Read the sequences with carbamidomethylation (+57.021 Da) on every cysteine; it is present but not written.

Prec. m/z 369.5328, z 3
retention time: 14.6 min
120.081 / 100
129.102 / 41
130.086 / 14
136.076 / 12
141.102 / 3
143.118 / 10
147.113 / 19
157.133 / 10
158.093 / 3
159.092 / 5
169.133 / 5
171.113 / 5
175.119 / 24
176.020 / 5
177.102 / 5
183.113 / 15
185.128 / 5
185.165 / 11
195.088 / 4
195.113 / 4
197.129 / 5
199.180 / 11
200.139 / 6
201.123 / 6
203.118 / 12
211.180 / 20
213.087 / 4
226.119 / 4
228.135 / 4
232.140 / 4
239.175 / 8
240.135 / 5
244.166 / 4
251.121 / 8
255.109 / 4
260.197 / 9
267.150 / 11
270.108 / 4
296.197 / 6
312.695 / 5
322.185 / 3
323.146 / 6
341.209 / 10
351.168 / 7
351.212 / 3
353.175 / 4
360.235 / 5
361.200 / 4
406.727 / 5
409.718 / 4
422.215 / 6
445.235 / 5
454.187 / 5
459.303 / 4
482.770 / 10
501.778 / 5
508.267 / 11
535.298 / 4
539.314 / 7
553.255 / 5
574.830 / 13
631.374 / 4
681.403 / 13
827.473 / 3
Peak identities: 147.11 is y(1); 260.20 is y(2); 244.17 is y(4)++; 312.70 is y(5)++; 681.40 is y(6); 341.21 is y(6)++; 406.73 is y(7)++; 129.10 is y(1)-H2O; 130.09 is y(1)-NH3; 267.15 is a(2); 323.15 is internal-GHQ; 422.22 is internal-GHQV; 454.19 is internal-MGHQ; 120.08 is imm F
Rank 1: FFMGHQVLK [0.99]
Modifications: none
Calculated monoisotopic mass: 1105.5743 Da
Precursor mass error: +2.1 ppm
Cleavages seen: 6 of 8
Order not shown by the fragments: Q6-V7

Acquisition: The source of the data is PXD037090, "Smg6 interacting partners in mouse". The sample material stems from Mus musculus. The sample: material: chromatoid body from testis; genotype: Smg6 germ-cell conditional knockout (Ngn3-Cre); extract: DDX4 immunoprecipitation (chromatoid body isolation). The digestion used trypsin. MS instrument: LTQ Orbitrap Elite | fragmentation: HCD.